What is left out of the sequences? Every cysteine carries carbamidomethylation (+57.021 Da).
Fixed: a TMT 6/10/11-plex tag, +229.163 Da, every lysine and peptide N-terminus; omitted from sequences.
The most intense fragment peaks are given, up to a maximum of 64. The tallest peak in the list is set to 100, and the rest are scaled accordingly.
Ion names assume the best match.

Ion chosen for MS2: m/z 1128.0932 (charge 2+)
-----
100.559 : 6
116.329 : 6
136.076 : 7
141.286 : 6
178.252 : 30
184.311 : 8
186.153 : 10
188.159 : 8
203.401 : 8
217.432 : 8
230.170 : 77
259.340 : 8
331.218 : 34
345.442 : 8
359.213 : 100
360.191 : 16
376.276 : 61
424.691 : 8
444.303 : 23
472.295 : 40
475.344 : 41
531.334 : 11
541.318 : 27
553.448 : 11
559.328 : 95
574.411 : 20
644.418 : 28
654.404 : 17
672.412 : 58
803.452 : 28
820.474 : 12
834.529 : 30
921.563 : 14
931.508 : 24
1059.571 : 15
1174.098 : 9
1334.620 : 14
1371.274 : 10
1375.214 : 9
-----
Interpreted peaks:
y1 +K 376.276
y2 +V 475.344
y3 +V 574.411
y5 +PY 834.529
y6 +S 921.563
b1 +E 359.213
b2 +I 472.295
b3 +S 559.328
b4 +I 672.412
b5 +M 803.452
b6 +Q 931.508
b7 +Q 1059.571
b9 +CD 1334.620
b3-H2O 541.318
b4-H2O 654.404
a1 331.218
a2 444.303
a3 531.334
a4 644.418
int(PYV) 360.191
immonium Y 136.076
cleaved tag 230.170
Call: EISIMQQCDSPYVVK, probability 0.99
Chemical formula: C93[13C]8H165N21[15N]2O30S2
Theoretical neutral mass: 2254.1743 Da
Precursor mass error: -1.1 ppm
Intensity explained: 82%
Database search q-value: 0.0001
From protein: Serine/threonine-protein kinase 3 (STK3, Q13188)

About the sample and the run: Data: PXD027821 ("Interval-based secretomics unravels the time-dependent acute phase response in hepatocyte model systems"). The analysed material came from Homo sapiens. Experimental condition: material: secretome (cell culture supernatant). Protein cleavage by trypsin. The data come from Q Exactive.